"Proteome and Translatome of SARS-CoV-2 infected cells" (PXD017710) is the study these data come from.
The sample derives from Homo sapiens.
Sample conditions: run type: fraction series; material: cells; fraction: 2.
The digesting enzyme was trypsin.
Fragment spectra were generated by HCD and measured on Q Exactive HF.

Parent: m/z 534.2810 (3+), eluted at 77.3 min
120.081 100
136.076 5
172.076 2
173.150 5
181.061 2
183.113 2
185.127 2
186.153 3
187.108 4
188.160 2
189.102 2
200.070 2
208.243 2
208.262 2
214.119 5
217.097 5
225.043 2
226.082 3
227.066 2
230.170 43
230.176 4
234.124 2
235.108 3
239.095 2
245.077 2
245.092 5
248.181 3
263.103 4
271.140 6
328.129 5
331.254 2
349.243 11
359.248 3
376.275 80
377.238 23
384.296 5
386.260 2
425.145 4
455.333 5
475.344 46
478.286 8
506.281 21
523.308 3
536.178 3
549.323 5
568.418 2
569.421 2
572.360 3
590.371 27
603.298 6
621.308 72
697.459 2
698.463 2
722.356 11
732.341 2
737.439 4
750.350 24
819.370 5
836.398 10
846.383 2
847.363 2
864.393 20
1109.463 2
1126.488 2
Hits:
* [TMT6plex]-FEDENFDVK[TMT6plex] (very strong, 99%)
Mods: a TMT 6/10/11-plex tag on the N-terminus and a TMT 6/10/11-plex tag on K9; Theoretical neutral mass: 1599.8186 Da; Mass error: +1.6 ppm; Backbone bonds with an ion: 8 of 8; Protein match: E3 SUMO-protein ligase RanBP2 (RANBP2, P49792); Location: 3143-3151; Taxon: Homo sapiens; Measured neutral mass: 1599.821 Da
Interpreted peaks: imm(F) = 120.081; internal ED-H2O = 227.066; intact tag = 230.170; internal FD-CO = 235.108; internal ED = 245.077; internal FD = 263.103; a1 = 349.243; y1-NH3 = 359.248; y1 = 376.275; b1 = 377.238; y2 = 475.344; a2 = 478.286; b2 = 506.281; y3-H2O = 572.360; y3 = 590.371; b3-H2O = 603.298; b3 = 621.308; a4 = 722.356; b4-H2O = 732.341; y4 = 737.439; b4 = 750.350; a5 = 836.398; b5-H2O = 846.383; b5-NH3 = 847.363; b5 = 864.393; b7-NH3 = 1109.463; b7 = 1126.488